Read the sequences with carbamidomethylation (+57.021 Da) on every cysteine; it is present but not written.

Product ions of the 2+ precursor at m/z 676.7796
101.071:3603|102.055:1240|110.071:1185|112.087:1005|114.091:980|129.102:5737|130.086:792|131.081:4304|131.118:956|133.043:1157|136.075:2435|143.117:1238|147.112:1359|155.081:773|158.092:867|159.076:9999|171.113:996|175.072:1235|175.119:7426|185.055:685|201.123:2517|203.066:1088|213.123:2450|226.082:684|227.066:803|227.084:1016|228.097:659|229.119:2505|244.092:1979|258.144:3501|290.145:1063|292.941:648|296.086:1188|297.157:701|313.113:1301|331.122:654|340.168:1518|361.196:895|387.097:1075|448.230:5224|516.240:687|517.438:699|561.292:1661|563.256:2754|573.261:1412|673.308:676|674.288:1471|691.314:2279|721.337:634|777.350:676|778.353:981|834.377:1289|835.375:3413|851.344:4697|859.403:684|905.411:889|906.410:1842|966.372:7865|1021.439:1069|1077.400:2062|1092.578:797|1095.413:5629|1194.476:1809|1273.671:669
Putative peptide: SAVEN[Deamidated]CQDSWR (very high, 99%)
Elemental formula: C54H81N17O22S | Precursor error: -1.2 ppm | Intensity explained: 66% | Protein: 6-phosphogluconate dehydrogenase, decarboxylating (PGD, P52209) | Order taken from the database: S1-A2
Peak identities: b_2 at 159.08 | y_7 at 966.37 | y_1 at 175.12 | y_8 at 1095.41 | y_3 at 448.23 | y_6 at 851.34 | a_2 at 131.08 | imm(Q) at 101.07 | b_3 at 258.14 | y_4 at 563.26 | VE-CO internal at 201.12 | VE internal at 229.12 | y_5 at 691.31 | y_8-H2O at 1077.40 | QD internal at 244.09 | y_9 at 1194.48 | y_5-NH3 at 674.29 | QDS-H2O internal at 313.11 | imm(E) at 102.06 | AV-CO internal at 143.12 | DS-CO internal at 175.07 | imm(C(cam)) at 133.04 | DS internal at 203.07 | imm(R-NH3) at 112.09 | AV internal at 171.11 | y_2 at 361.20 | y_1-NH3 at 158.09 | DS-H2O internal at 185.06 | y_5-H2O at 673.31 | QDS internal at 331.12

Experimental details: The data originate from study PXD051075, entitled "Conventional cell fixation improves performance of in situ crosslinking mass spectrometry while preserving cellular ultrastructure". Organisms in this study: Escherichia coli and Homo sapiens. Sample details: strain: A549; material: cells; treatment: 4% formaldehyde fixation + 0.1% Triton X-100 permeabilization; dose: 1 mM labeling reagent; time: 30 min labeling; medium: Ham's F-12K with 10% FBS. Digest: trypsin. These are HCD spectra acquired on Orbitrap Eclipse.